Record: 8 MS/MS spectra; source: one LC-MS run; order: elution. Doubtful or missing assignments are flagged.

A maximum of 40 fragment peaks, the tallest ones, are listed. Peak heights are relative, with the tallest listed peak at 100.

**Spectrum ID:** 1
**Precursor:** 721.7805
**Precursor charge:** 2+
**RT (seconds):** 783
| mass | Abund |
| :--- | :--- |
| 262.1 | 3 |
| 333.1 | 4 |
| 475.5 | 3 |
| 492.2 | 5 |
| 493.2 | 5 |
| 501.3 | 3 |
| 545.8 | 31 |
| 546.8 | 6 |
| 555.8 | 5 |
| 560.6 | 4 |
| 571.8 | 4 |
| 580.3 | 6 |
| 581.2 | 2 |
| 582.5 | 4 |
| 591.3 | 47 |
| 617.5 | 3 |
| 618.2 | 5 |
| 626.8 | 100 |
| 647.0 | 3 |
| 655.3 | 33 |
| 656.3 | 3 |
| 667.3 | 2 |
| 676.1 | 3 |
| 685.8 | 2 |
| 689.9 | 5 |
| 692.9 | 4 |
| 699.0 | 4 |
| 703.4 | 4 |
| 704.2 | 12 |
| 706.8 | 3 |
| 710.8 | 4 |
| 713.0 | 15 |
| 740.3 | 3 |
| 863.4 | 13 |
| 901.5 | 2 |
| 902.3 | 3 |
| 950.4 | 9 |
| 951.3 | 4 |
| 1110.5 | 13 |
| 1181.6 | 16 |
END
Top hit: (+229.16)-M(+15.99)DPNC(+57.02)SC(+57.02)AAGD (0.99)
Mods: a TMT 6/10/11-plex tag on the N-terminus, oxidation on M1, carbamidomethylation on C5 and carbamidomethylation on C7 | Mass error: -0.7 ppm | Backbone bonds with an ion: 6 of 10 | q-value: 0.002 | Protein match: Metallothionein-2 (MT2A, P02795) | Observed mass: 1441.546 Da | Cleavage: one end was not made by the enzyme
Peak assignments: 262.1 is y3, 333.1 is y4, 492.2 is b2, 580.3 is y6, 581.2 is y6 13C, 703.4 is b4, 713.0 is parent-18^2, 740.3 is y7, 863.4 is b5, 950.4 is b6, 1110.5 is b7, 1181.6 is b8

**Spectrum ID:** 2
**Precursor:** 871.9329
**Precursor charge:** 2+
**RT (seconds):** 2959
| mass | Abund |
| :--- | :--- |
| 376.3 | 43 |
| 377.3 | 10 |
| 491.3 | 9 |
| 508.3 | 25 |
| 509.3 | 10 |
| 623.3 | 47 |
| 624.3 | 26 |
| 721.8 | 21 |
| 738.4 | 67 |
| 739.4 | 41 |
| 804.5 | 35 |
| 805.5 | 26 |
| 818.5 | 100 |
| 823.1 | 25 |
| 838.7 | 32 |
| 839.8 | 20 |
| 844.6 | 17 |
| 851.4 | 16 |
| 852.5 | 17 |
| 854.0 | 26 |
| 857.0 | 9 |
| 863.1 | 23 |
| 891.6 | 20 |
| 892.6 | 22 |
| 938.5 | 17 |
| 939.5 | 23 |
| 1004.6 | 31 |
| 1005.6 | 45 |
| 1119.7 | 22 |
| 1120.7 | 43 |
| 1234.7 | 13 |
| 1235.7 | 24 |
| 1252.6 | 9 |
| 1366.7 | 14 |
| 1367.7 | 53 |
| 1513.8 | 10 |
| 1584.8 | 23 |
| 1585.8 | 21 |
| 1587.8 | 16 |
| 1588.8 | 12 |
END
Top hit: (+229.16)-YDDDISPSEDK(+229.16) picked at isotope +1 (0.99)
Mods: a TMT 6/10/11-plex tag on the N-terminus and a TMT 6/10/11-plex tag on K11 | Backbone bonds with an ion: 7 of 10 | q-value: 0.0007 | Protein match: Kinesin light chain 1 (KLC1, Q07866) | Observed mass: 1741.851 Da (M+1 peak)
Peak assignments: 376.3 is y1, 377.3 is y1 13C, 491.3 is y2, 508.3 is b2, 509.3 is b2 13C, 623.3 is b3, 738.4 is b4, 739.4 is b4 13C, 804.5 is y5, 851.4 is b5, 891.6 is y6, 938.5 is b6, 1004.6 is y7, 1119.7 is y8, 1234.7 is y9, 1366.7 is b10

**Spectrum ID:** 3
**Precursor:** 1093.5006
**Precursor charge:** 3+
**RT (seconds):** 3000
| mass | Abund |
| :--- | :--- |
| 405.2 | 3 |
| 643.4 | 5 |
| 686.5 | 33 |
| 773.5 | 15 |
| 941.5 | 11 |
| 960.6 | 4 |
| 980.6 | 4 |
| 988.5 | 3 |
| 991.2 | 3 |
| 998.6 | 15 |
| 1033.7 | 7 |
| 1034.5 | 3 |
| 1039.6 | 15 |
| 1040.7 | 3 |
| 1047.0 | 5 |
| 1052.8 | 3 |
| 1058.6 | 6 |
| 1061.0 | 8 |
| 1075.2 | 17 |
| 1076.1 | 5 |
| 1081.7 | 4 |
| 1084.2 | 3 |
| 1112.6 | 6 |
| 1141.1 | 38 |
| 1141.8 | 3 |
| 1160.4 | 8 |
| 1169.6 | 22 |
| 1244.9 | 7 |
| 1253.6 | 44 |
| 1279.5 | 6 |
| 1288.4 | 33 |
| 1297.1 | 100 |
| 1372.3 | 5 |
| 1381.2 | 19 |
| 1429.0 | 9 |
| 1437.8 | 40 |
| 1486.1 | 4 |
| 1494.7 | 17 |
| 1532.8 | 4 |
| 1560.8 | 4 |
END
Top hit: (+229.16)-EQAEGS(+27.99)EPTSGTEGPEHSVNGPASPALNQGS (0.10) or (+229.16)-EQAEGSEPTS(+27.99)GTEGPEHSVNGPASPALNQGS (0.10) or (+229.16)-EQAEGSEPT(+27.99)SGTEGPEHSVNGPASPALNQGS (0.05) or (+229.16)-EQAEGSEPTSGT(+27.99)EGPEHSVNGPASPALNQGS (0.05) or none of these (0.70)
Observed mass: 3277.480 Da
Peak assignments (best match): 405.2 is y4, 686.5 is y7, 773.5 is y8, 941.5 is y10, 960.6 is a7, 980.6 is y11-18, 988.5 is b7, 991.2 is b17^2, 998.6 is y11, 1047.0 is y22^2, 1075.2 is b19-18^2, 1084.2 is b19^2, 1112.6 is y12, 1141.1 is b20^2, 1169.6 is b21^2 or b9-17, 1253.6 is b23^2, 1372.3 is b26-18^2, 1381.2 is b26^2, 1429.0 is b27-18^2, 1437.8 is b27^2, 1494.7 is b28^2, 1532.8 is a13, 1560.8 is b13

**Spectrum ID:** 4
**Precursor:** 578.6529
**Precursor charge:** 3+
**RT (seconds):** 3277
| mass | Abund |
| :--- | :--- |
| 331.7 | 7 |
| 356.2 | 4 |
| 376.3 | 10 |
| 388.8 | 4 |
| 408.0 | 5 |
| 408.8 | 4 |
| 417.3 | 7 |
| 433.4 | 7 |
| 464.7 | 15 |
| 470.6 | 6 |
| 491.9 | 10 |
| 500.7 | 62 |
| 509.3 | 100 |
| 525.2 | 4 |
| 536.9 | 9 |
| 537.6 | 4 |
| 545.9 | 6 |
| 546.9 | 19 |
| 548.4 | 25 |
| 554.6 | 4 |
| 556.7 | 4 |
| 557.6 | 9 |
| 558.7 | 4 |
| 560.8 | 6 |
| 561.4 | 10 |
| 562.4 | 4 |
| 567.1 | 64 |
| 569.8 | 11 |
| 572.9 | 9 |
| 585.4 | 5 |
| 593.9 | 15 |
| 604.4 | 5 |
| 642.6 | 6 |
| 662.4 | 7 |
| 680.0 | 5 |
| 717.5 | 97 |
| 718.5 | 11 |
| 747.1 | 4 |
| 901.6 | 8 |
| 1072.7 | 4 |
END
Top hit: (+229.16)-ISSSLPSGNNN(+0.98)GK(+229.16) (0.95)
Mods: a TMT 6/10/11-plex tag on the N-terminus, deamidation on N11 and a TMT 6/10/11-plex tag on K13 | Mass error: +0.4 ppm | Backbone bonds with an ion: 9 of 12 | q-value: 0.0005 | Protein match: Integrator complex subunit 12 (INTS12, Q96CB8) | Observed mass: 1732.937 Da
Peak assignments: 331.7 is y4^2, 376.3 is y1, 388.8 is y5^2, 408.0 is b6^2, 417.3 is y6^2, 433.4 is y2, 509.3 is y8^2, 536.9 is b9^2, 548.4 is y3, 572.9 is parent-18^3, 593.9 is b10^2, 604.4 is b4, 642.6 is b11-18^2, 662.4 is y4, 680.0 is b12^2, 717.5 is b5, 718.5 is b5 13C, 901.6 is b7, 1072.7 is b9

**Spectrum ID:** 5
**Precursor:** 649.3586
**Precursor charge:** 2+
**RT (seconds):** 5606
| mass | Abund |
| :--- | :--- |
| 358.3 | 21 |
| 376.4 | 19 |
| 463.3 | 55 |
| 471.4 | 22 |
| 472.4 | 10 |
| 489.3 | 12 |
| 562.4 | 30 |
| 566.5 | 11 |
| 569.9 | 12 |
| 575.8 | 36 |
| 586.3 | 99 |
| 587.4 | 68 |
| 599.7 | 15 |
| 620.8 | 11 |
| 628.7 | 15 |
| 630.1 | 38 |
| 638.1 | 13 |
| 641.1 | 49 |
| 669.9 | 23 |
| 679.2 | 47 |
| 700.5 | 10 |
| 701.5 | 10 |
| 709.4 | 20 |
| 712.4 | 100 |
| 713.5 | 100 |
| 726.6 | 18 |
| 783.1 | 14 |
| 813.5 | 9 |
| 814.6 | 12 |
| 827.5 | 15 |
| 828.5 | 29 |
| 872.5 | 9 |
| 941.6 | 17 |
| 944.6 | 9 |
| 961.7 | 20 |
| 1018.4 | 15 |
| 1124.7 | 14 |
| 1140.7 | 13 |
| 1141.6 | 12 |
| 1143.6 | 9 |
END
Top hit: (+229.16)-QIN(+0.98)NIFYR (0.98)
Mods: a TMT 6/10/11-plex tag on the N-terminus and deamidation on N3 | Mass error: -0.2 ppm | Backbone bonds with an ion: 5 of 7 | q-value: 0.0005 | Protein match: Serine/threonine-protein phosphatase 2A 56 kDa regulatory subunit gamma isoform (PPP2R5C, Q13362) | Observed mass: 1296.703 Da
Peak assignments: 358.3 is b1, 471.4 is b2, 586.3 is b3, 700.5 is b4, 712.4 is y5, 813.5 is b5, 827.5 is y6

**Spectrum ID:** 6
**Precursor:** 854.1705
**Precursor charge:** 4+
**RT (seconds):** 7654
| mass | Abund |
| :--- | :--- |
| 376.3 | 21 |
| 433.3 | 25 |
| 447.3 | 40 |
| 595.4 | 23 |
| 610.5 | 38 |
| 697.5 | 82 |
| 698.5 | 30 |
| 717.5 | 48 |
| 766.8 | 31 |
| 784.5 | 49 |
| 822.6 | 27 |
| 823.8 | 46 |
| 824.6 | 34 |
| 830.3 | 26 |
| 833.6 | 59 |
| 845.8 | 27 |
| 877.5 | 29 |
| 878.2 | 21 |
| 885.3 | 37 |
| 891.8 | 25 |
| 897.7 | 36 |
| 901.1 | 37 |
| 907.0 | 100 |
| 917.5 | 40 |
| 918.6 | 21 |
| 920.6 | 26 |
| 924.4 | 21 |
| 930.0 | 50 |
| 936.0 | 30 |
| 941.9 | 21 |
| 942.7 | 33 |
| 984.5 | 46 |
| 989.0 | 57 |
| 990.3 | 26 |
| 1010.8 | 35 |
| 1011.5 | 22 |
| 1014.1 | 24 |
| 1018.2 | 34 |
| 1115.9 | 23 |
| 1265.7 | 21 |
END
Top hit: (+229.16)-TTYPIDETMIHN(+0.98)GPPHNSNFGYSYAK(+229.16) (0.90)
Mods: a TMT 6/10/11-plex tag on the N-terminus, deamidation on N12 and a TMT 6/10/11-plex tag on K26 | Mass error: +2.6 ppm | Backbone bonds with an ion: 13 of 25 | Protein match: GDP-L-fucose synthase (GFUS, Q13630) | Observed mass: 3412.653 Da
Peak assignments: 376.3 is y1, 447.3 is y2, 595.4 is b3, 610.5 is y3, 697.5 is y4, 698.5 is y4 13C, 766.8 is b11^2, 784.5 is b19^3, 901.1 is b14^2, 917.5 is y6, 918.6 is y6 13C, 920.6 is b6, 941.9 is y15^2, 1010.8 is y16^2, 1018.2 is b16^2, 1265.7 is y9

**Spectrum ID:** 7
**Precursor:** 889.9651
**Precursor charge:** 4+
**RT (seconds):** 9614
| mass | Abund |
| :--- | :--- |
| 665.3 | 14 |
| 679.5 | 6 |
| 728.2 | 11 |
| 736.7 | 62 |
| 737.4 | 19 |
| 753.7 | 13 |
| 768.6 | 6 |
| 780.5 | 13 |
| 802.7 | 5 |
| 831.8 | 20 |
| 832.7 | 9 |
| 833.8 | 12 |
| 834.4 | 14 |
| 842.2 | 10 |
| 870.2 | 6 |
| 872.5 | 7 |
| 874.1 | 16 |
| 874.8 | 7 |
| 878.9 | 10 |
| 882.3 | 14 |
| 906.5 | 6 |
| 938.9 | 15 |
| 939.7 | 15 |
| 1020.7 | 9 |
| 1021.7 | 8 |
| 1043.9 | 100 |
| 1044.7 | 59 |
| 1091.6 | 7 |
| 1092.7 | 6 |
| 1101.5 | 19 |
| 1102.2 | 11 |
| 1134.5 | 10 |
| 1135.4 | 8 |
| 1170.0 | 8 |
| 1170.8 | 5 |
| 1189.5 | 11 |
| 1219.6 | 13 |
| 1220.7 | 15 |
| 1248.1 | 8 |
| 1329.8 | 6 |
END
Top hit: (+229.16)-QFC(+57.02)LQNAQHDPLLTGVS(+27.99)SSTNPFRPQK(+229.16) (0.25) or (+229.16)-QFC(+57.02)LQNAQHDPLLTGVSS(+27.99)STNPFRPQK(+229.16) (0.25) or (+229.16)-QFC(+57.02)LQNAQHDPLLTGVSSS(+27.99)TNPFRPQK(+229.16) (0.20) or (+229.16)-QFC(+57.02)LQNAQHDPLLTGVSSST(+27.99)NPFRPQK(+229.16) (0.15) or none of these (0.15)
Observed mass: 3555.831 Da
Peak assignments (best match): 665.3 is b3, 736.7 is b10^2, 753.7 is y11^2, 831.8 is y13^2, 882.3 is y14^2, 906.5 is b5, 938.9 is y15^2, 939.7 is b14-18^2, 1020.7 is b6, 1043.9 is y17^2, 1091.6 is b7, 1092.7 is b7 13C, 1101.5 is y18^2, 1170.0 is y19^2, 1219.6 is b8

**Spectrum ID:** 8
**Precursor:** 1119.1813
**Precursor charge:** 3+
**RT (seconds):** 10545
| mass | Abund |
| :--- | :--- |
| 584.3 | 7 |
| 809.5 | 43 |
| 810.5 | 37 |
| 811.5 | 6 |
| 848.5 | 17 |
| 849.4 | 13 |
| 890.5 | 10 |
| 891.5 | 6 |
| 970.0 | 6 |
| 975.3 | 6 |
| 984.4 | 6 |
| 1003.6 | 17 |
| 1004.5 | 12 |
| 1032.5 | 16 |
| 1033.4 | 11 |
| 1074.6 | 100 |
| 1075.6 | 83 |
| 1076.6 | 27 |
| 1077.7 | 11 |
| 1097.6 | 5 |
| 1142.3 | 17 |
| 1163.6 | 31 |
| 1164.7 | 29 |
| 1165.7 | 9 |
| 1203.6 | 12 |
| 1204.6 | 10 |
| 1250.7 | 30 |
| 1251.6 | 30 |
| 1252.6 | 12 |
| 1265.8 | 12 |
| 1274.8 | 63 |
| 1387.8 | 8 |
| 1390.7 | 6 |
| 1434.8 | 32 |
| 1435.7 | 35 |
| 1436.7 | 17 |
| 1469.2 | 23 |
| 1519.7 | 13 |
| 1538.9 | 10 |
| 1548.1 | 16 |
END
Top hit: (+229.16)-QASTGSELC(+57.02)SPSPGSGSFGEEPPAPQYTGPF (0.90)
Mods: a TMT 6/10/11-plex tag on the N-terminus and carbamidomethylation on C9 | Mass error: +0.9 ppm | Backbone bonds with an ion: 10 of 30 | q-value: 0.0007 | Protein match: SAM and SH3 domain-containing protein 3 (SASH3, O75995) | Observed mass: 3354.522 Da | Cleavage: one end was not made by the enzyme
Peak assignments: 584.3 is y5, 809.5 is y7, 890.5 is b7, 891.5 is b7 13C, 984.4 is b18^2, 1003.6 is b8, 1004.5 is b8 13C, 1074.6 is y10, 1075.6 is y10 13C, 1163.6 is b9, 1203.6 is y11, 1204.6 is y11 13C, 1250.7 is b10, 1434.8 is b12, 1435.7 is b12 13C, 1519.7 is y14-17

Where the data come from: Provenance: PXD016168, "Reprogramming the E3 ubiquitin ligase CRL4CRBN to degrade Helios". The sample originates from Homo sapiens. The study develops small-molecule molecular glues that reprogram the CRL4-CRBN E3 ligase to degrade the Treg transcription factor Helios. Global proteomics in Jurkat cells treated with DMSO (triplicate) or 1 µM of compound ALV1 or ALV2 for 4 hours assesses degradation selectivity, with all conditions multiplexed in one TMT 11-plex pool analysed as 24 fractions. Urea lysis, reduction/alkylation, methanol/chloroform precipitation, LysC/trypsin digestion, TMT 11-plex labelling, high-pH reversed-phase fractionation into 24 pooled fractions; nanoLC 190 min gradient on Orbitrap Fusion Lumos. Experimental condition: run type: fraction series; strain: Jurkat; material: cells; health: T-cell acute lymphoblastic leukemia cell line; time: 4 hours; tmt channels: vehicle (DMSO) x3, ALV1 1 µM, ALV2 1 µM; fraction: 13. Digestion: trypsin. Instrument: Orbitrap Fusion Lumos (fragmentation by CID). MS2 resolution: low (0.5 m/z tolerance).